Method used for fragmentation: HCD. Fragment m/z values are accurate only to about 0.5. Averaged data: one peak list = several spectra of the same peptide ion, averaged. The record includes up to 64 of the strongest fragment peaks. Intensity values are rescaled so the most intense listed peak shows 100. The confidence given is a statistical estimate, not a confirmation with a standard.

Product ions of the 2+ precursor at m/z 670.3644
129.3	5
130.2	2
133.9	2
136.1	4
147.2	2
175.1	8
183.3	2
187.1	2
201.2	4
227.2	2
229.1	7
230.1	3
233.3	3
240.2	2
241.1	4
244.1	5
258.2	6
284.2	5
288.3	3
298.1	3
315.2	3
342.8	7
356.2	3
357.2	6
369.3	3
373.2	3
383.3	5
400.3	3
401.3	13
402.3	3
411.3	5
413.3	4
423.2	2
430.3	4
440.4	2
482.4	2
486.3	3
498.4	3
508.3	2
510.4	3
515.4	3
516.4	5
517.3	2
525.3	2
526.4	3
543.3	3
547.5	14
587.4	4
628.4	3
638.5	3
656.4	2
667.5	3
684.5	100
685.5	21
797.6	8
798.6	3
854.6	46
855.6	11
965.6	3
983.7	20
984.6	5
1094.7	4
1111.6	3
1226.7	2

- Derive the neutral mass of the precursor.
  The calculation (m/z − 1.00728) × 2 returns 1338.714 Da.

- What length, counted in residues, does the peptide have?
  It has 12 residues.

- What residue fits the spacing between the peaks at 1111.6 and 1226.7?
  They sit 115.1 apart, and that matches aspartate (D) (residue mass 115.0).

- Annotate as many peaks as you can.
  175.1 -> y1, 201.2 -> a2, 229.1 -> b2, 288.3 -> y2, 342.8 -> y6^2, 357.2 -> b3, 383.3 -> y3-18, 401.3 -> y3, 402.3 -> y3 M+1, 486.3 -> b4, 498.4 -> y4-18, 515.4 -> a5, 516.4 -> y4, 525.3 -> b5-18, 526.4 -> b5-17, 543.3 -> b5, 547.5 -> y10-18^2, 587.4 -> y5, 628.4 -> a6, 656.4 -> b6, 667.5 -> y6-17, 684.5 -> y6, 685.5 -> y6 M+1, 797.6 -> y7, 798.6 -> y7 M+1, 854.6 -> y8, 855.6 -> y8 M+1, 965.6 -> y9-18, 983.7 -> y9, 984.6 -> y9 M+1, 1094.7 -> y10-17, 1111.6 -> y10, 1226.7 -> y11

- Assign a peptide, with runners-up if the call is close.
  {"LDQEGLPADLIR": "near certain, 99%"}

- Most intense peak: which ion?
  The signal at m/z 684.5 is annotated y6: the last 6 residues (PADLIR), charge 1+.

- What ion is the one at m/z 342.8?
  You are looking at y6^2 at m/z 342.8, which corresponds to the last 6 residues (PADLIR), charge 2+.